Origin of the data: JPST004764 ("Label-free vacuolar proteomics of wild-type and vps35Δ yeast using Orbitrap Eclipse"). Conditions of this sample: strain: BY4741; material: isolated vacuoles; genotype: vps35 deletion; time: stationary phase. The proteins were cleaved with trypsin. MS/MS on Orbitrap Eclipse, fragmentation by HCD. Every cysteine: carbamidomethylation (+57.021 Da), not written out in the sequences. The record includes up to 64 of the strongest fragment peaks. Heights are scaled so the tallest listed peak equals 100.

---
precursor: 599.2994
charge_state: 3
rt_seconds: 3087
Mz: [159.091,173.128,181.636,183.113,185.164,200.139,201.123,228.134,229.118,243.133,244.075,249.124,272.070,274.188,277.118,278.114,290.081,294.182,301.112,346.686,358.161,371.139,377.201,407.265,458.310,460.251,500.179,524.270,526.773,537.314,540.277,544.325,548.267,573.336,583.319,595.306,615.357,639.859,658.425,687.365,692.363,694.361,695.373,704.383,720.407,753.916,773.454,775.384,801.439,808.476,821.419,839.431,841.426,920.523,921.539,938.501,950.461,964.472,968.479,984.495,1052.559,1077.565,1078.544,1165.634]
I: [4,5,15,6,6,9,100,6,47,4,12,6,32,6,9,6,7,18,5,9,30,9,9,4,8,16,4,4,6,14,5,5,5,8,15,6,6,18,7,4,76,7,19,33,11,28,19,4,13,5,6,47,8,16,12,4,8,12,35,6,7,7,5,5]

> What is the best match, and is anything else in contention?
ECVELLNHWAHLFK
How sure: 99%
Alternative assignments: none close

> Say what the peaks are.
704.38 [y11++]; 272.07 [b2-H2O]; 753.92 [y12++]; 695.37 [y11-H2O++]; 639.86 [y10++]; 294.18 [y2]; 583.32 [y9++]; 801.44 [y6]; 371.14 [b3-H2O]; 290.08 [b2]; 615.36 [y5]; 526.77 [y8++]; 1165.63 [y9]; 544.33 [y4]; 407.27 [y3]; 500.18 [b4-H2O]; 938.50 [y7]; 159.09 [W immonium]

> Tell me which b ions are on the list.
b2.